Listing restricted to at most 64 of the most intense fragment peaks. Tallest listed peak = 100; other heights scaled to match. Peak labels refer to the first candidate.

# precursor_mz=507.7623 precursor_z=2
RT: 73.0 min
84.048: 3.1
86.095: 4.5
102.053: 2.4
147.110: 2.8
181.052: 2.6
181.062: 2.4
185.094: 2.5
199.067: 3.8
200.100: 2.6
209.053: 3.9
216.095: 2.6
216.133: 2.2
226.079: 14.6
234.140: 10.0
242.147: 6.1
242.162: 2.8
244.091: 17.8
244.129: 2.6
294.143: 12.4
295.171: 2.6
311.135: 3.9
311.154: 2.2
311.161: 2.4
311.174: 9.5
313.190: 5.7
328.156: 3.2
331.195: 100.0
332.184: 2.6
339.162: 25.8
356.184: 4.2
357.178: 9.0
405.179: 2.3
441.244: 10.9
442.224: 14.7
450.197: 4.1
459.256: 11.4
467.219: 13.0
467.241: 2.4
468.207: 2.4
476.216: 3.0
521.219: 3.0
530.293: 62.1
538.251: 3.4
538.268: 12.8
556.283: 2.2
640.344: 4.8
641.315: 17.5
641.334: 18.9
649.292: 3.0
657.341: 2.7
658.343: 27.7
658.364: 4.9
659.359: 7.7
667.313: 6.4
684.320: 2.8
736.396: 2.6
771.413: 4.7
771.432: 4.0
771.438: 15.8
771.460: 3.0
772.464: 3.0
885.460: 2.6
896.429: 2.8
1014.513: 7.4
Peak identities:
- 86.095: immonium L/I
- 102.053: a1
- 147.110: y1
- 200.100: int QA
- 216.095: a2
- 216.133: y2-H2O
- 226.079: b2-H2O
- 234.140: y2
- 242.147: int LQ
- 244.091: b2
- 313.190: y3-H2O
- 331.195: y3
- 339.162: b3-H2O
- 357.178: b3
- 441.244: y4-H2O
- 442.224: y4-NH3
- 459.256: y4
- 467.219: b4-H2O
- 468.207: b4-NH3
- 530.293: y5
- 538.268: b5-H2O
- 556.283: b5
- 640.344: y6-H2O
- 641.334: y6-NH3
- 658.343: y6
- 667.313: b6-NH3
- 684.320: b6
- 771.438: y7
- 885.460: y8
- 1014.513: prec
Candidates: {"ENLQAQPSK": "99%"}
Mods: none; Calculated mass: 1013.5142 Da; Intensity explained: 75%; Cleavages seen: 8 of 8; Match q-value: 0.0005

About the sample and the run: The sample: organism: Helicobacter pylori. Protease for the digest: trypsin.